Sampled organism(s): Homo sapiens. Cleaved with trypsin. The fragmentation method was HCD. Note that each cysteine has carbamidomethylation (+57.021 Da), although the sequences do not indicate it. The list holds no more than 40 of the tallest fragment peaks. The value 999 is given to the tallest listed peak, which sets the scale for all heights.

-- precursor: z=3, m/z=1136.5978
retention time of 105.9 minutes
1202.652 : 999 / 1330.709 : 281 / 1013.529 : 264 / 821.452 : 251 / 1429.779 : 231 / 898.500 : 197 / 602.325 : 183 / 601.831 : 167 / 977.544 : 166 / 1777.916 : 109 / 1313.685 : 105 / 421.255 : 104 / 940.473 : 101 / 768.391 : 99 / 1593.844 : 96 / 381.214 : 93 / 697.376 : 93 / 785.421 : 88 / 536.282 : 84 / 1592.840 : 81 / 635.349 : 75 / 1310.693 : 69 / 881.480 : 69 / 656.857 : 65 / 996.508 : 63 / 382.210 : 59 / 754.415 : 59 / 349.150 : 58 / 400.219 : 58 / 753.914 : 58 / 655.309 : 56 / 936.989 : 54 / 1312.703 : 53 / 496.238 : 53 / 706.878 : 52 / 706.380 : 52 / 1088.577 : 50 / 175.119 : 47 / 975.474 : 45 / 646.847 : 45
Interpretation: [Acetyl]-M[Oxidation]LSQPYLLDPSITLGQYVQPQGVSVVDFVR, 0.90
PTMs: acetylation on the N-terminus and oxidation on M1
Precursor error: +6.8 ppm
From protein: Elongation factor Ts, mitochondrial (TSFM, P43897)
Position in protein: 283-312
Organism: Homo sapiens
Order taken from the database: M1-L14, G15-Q16, P20-Q21, G22-V23, S24-V25, F28-V29
Matched peaks:
175.119	y1
349.150	GQY internal
382.210	PQGV internal
400.219	TLGQ internal
421.255	y3
536.282	y4
601.831	y11^2
635.349	y5
656.857	y12-H2O^2
706.878	y13-NH3^2
821.452	y7
977.544	y9
1088.577	y10-NH3
1202.652	y11
1312.703	y12-H2O
1313.685	y12-NH3
1330.709	y12
1429.779	y13
1592.840	y14
1593.844	y14+i
1777.916	y16